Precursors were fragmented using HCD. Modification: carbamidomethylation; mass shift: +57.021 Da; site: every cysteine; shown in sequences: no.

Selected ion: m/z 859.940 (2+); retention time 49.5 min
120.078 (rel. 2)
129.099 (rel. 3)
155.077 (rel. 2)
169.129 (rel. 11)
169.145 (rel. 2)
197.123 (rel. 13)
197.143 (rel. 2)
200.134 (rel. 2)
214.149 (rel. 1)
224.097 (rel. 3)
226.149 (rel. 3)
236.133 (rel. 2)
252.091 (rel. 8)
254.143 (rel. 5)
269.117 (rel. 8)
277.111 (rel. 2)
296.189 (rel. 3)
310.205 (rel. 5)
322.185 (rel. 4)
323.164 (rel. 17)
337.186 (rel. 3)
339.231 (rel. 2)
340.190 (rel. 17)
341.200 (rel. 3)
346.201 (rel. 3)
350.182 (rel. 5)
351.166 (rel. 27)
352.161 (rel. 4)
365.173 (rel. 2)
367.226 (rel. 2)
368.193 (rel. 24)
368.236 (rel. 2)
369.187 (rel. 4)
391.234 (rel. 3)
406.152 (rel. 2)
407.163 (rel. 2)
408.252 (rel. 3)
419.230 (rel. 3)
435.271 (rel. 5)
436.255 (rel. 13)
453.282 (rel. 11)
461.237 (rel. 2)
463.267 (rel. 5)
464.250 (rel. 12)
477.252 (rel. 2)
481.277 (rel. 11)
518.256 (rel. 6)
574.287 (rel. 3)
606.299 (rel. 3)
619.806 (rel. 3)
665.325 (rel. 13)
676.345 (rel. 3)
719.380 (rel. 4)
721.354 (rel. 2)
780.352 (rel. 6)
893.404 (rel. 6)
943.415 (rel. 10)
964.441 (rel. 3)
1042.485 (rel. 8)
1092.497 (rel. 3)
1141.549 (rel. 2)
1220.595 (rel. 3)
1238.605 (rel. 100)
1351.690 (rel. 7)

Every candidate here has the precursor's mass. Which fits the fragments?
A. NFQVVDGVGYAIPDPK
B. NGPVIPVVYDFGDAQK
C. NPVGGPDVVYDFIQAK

Answer: B
Matched b and y ions stand at 0 for A, 13 for B and 3 for C.

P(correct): 0.99
Annotation:
- y4, 461.237
- y5, 518.256
- y6, 665.325
- y7, 780.352
- y8, 943.415
- y9, 1042.485
- y10, 1141.549
- y11, 1238.605
- y11 2+, 619.806
- y12, 1351.690
- y12 2+, 676.345
- b4, 368.193
- b5, 481.277
- y11-H2O, 1220.595
- b4-H2O, 350.182
- b4-NH3, 351.166
- b5-H2O, 463.267
- b5-NH3, 464.250
- a5, 453.282
- internal PVVYD, 574.287
- internal PVVYDF, 721.354